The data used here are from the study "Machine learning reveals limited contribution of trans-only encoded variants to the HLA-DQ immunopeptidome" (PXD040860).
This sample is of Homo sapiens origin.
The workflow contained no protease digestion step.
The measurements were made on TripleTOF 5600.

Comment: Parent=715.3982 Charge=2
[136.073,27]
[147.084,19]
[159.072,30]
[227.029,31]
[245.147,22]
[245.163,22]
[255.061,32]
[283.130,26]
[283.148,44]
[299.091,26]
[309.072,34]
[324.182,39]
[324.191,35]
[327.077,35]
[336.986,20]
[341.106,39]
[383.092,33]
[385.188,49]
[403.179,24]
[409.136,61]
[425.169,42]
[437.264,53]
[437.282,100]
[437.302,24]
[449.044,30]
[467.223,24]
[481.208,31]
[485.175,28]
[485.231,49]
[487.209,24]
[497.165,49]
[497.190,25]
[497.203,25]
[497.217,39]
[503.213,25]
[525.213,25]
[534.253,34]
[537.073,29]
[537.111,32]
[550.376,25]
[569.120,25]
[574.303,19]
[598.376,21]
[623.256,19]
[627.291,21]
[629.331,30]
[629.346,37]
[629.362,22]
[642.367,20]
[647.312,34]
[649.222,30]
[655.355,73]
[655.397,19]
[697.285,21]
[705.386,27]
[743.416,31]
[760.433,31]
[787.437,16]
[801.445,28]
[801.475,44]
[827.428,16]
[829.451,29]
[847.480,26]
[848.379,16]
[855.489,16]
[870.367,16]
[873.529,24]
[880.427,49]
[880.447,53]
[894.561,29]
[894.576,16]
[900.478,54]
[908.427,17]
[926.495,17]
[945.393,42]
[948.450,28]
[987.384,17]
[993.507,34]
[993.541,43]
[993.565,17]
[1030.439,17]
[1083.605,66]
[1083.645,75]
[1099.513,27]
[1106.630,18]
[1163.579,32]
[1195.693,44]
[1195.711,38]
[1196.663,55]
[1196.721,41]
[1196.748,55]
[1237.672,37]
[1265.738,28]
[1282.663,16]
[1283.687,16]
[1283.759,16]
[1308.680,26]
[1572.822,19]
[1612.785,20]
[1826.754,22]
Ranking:
1. (-17.03)-QVIILNHPGQISAG, probability 99%
Molecular formula: C64H104N18O19; Monoisotopic mass: 1428.7725 Da; Cleavages seen: 7 of 13; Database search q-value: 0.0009; Measured neutral mass: 1428.782 Da; Order not fixed by the main ion series: Q1-I3, N6-H7, P8-Q10, A13-G14
Fragment ions: {"629.331": "y7", "880.427": "y9", "993.507": "y10", "1106.630": "y11", "324.191": "b3", "437.282": "b4", "550.376": "b5", "801.475": "b7", "1083.605": "b10", "1196.663": "b11", "1283.687": "b12", "642.367": "b12²⁺", "1265.738": "b12-H2O"}